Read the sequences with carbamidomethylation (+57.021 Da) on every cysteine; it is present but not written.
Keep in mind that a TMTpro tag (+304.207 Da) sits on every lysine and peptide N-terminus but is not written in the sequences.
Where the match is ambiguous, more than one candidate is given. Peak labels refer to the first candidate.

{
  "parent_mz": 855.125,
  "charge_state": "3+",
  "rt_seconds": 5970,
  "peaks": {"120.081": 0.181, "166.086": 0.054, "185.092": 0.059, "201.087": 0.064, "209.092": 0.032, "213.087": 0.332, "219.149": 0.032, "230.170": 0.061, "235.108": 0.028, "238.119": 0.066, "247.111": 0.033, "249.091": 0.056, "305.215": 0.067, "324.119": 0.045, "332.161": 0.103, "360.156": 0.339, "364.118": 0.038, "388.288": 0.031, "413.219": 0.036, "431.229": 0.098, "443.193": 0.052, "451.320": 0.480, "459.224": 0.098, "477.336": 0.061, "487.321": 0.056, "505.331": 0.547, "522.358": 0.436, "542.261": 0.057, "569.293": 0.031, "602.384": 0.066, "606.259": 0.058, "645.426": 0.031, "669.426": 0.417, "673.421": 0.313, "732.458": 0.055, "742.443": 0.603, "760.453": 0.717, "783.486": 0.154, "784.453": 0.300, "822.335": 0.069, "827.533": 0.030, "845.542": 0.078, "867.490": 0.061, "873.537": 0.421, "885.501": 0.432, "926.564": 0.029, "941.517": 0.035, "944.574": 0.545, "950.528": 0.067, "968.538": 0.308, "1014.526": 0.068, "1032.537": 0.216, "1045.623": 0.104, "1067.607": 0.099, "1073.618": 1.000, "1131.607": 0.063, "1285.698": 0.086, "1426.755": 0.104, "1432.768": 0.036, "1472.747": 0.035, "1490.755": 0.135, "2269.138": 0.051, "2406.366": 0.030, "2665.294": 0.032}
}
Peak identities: y1 +K at 451.32, y2 +A at 522.36, y3 +F at 669.43, y4 +D at 784.45, y5 +T at 885.50, y6 +M(+15.99) at 1032.54, y7 +V at 1131.61, y10 +PDF at 1490.76, b2 +SL at 505.33, b3 +P at 602.38, b4 +A at 673.42, b5 +S at 760.45, b6 +L at 873.54, b7 +A at 944.57, b8 +E at 1073.62, b10 +PD at 1285.70, b11 +F at 1432.77, y5-H2O at 867.49, y6-CH4SO at 968.54, y6-H2O at 1014.53, y7-CH4SO at 1067.61, y10-CH4SO at 1426.76, y10-H2O at 1472.75, b2-H2O at 487.32, b5-H2O at 742.44, b7-H2O at 926.56, a2 at 477.34, a4 at 645.43, a5 at 732.46, a6 at 845.54, a8 at 1045.62, internal-PD-CO at 185.09, internal-AE at 201.09, internal-PD at 213.09, internal-VM(+15.99) at 247.11, internal-M(+15.99)T at 249.09, internal-PDF at 360.16, internal-M(+15.99)TD at 364.12, internal-PDFV at 459.22, internal-PASLAE at 569.29, internal-PDFVM(+15.99) at 606.26, imm. F at 120.08, cleaved tag at 305.22
Proposed peptides:
1. SLPASLAEPDFVM(+15.99)TDFAK, probability 99%
Formula: C104[13C]14H185N21[15N]4O35S
Cleavages seen: 15 of 17
Source protein: Ubiquitin-like modifier-activating enzyme 1 (Uba1, Q5U300)
Protein positions: 305-322
Organism: Rattus norvegicus
Neutral mass: 2562.353 Da

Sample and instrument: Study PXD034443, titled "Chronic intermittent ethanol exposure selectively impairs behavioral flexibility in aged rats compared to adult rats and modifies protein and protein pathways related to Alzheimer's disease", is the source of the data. Biological source: Rattus norvegicus. The sample: material: hippocampus; time: young adult (8 weeks old at start); tmt mix: ethanol gavage and water gavage rats; fraction: 3. Digestion: trypsin. Mass spectrometer used: Q Exactive HF.